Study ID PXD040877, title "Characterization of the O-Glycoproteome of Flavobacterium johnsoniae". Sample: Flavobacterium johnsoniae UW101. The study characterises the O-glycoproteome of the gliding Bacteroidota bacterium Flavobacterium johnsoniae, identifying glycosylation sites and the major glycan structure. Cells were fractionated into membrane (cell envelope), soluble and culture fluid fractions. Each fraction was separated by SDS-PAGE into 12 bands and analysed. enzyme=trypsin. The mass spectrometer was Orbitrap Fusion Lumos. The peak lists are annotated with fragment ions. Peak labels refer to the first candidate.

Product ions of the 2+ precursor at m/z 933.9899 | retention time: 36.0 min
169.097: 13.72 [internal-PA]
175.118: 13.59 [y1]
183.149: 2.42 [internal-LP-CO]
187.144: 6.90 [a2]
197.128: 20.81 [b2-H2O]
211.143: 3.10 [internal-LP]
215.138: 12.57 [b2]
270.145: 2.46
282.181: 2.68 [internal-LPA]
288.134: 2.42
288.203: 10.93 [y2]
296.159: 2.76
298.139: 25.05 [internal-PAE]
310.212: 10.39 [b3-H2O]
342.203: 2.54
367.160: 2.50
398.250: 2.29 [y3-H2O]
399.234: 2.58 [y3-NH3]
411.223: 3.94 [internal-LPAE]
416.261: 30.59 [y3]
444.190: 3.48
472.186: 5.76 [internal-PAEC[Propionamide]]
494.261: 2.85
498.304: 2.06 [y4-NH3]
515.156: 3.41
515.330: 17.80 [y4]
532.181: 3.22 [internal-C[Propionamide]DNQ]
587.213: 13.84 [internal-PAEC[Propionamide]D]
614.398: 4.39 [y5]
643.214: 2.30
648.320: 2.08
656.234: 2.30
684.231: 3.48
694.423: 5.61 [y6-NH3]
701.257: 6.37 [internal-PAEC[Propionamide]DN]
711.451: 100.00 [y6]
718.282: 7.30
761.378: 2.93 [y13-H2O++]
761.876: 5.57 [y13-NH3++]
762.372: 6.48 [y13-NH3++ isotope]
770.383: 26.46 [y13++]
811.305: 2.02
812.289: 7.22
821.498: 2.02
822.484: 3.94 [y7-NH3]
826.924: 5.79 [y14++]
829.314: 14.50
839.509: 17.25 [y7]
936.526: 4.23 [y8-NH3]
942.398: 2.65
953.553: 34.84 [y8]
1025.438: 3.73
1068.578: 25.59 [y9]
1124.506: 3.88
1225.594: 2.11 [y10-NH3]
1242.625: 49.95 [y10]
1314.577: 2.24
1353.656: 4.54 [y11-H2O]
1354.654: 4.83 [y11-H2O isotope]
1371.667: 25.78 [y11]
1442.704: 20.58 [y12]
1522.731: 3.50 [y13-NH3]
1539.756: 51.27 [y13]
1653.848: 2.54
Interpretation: ITLPAEC[Propionamide]DNQPVVQIR
Chance of being right: 90%
Modifications: propionamide on C7 | Chemical formula: C80H135N23O26S | Bonds covered: 14 of 15 | Species: Flavobacterium johnsoniae | Observed mass: 1865.965 Da